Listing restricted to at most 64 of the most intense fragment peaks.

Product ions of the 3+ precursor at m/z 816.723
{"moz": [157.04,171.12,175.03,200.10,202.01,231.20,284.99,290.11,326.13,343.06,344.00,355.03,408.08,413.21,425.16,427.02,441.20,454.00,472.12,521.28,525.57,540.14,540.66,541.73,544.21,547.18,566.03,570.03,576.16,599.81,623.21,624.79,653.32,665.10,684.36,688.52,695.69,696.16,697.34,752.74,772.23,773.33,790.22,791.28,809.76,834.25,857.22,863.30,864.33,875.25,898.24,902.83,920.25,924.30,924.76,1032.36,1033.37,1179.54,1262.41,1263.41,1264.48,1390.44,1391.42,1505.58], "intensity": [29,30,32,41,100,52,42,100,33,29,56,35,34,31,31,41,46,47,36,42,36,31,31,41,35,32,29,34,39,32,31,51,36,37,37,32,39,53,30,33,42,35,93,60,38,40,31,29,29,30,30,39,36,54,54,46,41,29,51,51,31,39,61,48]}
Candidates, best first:
1. SSISNITELLQDDLEHTFDDR (prob. 90%)
Modified residues: none
Theoretical neutral mass: 2447.1452 Da
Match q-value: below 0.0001
Taxon: Trichodesmium erythraeum
Observed mass: 2447.147 Da
Matched peaks:
290.11	y2
790.22	y6
791.28	y6 M+1
924.30	y15^2
696.16	y11^2
1262.41	y10
1032.36	y8
1390.44	y11
653.32	y5
752.74	y12^2
175.03	y1 or b2
898.24	b16^2
157.04	y1-H2O or b2-H2O

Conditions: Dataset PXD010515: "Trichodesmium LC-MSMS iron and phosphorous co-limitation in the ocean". Sample organism: Trichodesmium erythraeum IMS101. Sample details: strain: IMS101. Digest: trypsin. Tandem mass spectra were obtained on Orbitrap Fusion. Expect fragment mass errors of up to 0.5 m/z.